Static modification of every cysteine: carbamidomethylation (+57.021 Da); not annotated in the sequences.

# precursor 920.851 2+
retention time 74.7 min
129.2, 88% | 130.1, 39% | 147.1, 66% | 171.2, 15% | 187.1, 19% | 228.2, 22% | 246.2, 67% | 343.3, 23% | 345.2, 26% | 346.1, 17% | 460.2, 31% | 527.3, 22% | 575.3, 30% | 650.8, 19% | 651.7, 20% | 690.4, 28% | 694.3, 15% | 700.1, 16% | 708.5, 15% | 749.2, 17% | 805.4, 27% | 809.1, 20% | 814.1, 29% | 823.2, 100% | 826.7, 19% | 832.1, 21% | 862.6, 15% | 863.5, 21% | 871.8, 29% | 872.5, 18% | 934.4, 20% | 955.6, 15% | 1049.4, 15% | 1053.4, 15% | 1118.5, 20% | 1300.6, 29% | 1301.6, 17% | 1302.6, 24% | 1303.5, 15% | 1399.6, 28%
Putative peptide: KTLS[+79.9663]DS[+79.9663]DEDDDDVVK
Confidence in the match: 0.85
Other contenders: KT[+79.9663]LSDS[+79.9663]DEDDDDVVK 0.15
Localization is not certain.
Modified residues: phosphorylation on S4 and phosphorylation on S6
Chemical formula: C67H111N17O39P2
Intensity explained: 50%
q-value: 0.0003
From protein: RNA polymerase-associated protein CTR9 (CTR9, P89105)
Position in protein: 1012-1026
Taxon: Saccharomyces cerevisiae
Measured neutral mass: 1839.687 Da
Order taken from the database: K1-L3, S4-S6
Peaks accounted for for the first candidate: {"129.2": "y1-H2O", "147.1": "y1", "228.2": "y2-H2O", "246.2": "y2", "343.3": "b3", "345.2": "y3", "460.2": "y4", "527.3": "b5-H3PO4", "575.3": "y5", "690.4": "y6", "694.3": "b6-H3PO4", "805.4": "y7", "871.8": "p-H3PO4++", "934.4": "y8", "1049.4": "y9", "1053.4": "b9-H3PO4", "1118.5": "y10-H3PO4"}

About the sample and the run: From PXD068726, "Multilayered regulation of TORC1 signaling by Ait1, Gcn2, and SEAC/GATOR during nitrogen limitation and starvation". The sample analysed here came from Saccharomyces cerevisiae. The digesting enzyme was trypsin. Note that the instrument was Orbitrap Fusion Lumos. Expect fragment mass errors of up to 0.5 m/z.